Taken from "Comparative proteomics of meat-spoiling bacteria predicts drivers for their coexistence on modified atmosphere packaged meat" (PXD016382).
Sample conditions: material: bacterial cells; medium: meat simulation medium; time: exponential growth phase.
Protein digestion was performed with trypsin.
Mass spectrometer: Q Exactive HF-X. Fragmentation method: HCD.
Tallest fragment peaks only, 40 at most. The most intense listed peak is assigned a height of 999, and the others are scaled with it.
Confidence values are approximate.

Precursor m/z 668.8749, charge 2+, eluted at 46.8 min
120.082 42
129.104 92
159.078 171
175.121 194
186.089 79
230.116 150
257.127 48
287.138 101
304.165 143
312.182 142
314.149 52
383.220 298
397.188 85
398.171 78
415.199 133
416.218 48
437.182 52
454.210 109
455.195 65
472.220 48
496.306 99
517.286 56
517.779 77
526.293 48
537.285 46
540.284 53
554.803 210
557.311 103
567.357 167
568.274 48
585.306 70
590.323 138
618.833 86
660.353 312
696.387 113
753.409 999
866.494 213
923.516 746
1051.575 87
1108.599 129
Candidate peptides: {"KPTDFQLVFNK": 0.60}
Peak assignments: imm(F) 120.082, y1-18 129.104, prec-17^2 660.353